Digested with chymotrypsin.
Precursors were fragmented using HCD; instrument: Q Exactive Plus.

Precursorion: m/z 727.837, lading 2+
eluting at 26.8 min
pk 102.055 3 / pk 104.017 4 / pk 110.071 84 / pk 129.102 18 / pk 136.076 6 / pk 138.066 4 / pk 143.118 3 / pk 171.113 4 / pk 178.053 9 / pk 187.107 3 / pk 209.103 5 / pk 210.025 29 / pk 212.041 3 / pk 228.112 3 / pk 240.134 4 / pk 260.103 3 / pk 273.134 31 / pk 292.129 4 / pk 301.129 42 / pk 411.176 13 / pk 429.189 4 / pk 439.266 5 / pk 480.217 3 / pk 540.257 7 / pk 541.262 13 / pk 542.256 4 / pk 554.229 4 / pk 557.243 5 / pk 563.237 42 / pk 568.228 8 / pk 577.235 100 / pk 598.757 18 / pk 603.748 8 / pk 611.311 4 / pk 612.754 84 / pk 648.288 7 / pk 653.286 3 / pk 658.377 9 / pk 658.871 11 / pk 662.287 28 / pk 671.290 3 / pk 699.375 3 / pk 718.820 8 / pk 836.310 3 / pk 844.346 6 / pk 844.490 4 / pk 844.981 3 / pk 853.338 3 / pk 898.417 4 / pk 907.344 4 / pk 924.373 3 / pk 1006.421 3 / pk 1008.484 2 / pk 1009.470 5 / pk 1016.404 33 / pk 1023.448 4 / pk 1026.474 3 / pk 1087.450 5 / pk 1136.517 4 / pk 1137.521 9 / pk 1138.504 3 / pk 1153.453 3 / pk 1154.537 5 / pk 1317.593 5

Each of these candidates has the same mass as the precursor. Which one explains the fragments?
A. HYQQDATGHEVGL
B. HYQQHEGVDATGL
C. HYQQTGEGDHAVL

Candidate C. b and y ions matched: 10 for A, 8 for B and 15 for C.

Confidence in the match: 99%
Fragment ions:
- 439.27: y4
- 611.31: y6 +GD
- 898.42: y9 +TGE
- 1026.47: y10 +Q
- 1154.54: y11 +Q
- 1317.59: y12 +Y
- 301.13: b2 +HY
- 429.19: b3 +Q
- 557.24: b4 +Q
- 844.35: b7 +TGE
- 1016.40: b9 +GD
- 1153.45: b10 +H
- 577.24: b10^2
- 612.75: b11^2 +A
- 662.29: b12^2 +V
- 1008.48: y10-18
- 1009.47: y10-17
- 1136.52: y11-18
- 1137.52: y11-17
- 411.18: b3-18
- 568.23: b10-18^2
- 603.75: b11-18^2
- 653.29: b12-18^2
- 273.13: a2
- 718.82: precursor-18^2
- 143.12: int. AV-28
- 171.11: int. AV
- 209.10: int. HA
- 292.13: int. YQ
- 102.06: imm E
- 110.07: imm H
- 136.08: imm Y